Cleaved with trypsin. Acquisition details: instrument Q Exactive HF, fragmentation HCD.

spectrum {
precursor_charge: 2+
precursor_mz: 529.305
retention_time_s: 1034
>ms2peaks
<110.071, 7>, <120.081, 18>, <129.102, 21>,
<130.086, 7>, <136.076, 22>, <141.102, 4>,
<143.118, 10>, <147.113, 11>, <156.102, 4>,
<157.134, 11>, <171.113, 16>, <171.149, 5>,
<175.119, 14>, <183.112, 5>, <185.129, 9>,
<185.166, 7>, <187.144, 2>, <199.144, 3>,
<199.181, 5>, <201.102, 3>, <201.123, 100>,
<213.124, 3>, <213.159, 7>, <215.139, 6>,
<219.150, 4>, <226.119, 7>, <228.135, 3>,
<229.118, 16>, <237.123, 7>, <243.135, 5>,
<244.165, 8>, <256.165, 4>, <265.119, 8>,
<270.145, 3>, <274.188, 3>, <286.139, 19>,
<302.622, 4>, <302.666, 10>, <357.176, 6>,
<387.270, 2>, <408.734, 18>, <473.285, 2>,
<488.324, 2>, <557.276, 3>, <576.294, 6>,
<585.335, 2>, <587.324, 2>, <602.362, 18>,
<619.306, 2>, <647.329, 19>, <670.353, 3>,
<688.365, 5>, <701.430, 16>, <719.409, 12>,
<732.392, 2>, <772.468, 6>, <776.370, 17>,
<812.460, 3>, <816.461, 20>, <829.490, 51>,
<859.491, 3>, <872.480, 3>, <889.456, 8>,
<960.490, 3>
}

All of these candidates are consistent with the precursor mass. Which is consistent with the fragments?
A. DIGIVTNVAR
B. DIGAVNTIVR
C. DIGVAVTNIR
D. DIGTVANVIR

The answer is B, DIGAVNTIVR. Number of matched b and y ions: 6 for A, 11 for B, 6 for C and 6 for D.

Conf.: confident
Peaks accounted for: 143.118 internal-IG-28 | 171.113 internal-IG | 175.119 y1 | 185.166 internal-IV-28 | 187.144 internal-TI-28 | 201.123 a2 | 213.159 internal-IV | 215.139 internal-TI | 228.135 internal-GAV | 229.118 b2 | 274.188 y2 | 286.139 b3 | 357.176 b4 | 387.270 y3 | 488.324 y4 | 585.335 y5-17 | 602.362 y5 | 701.430 y6 | 772.468 y7 | 812.460 y8-17 | 829.490 y8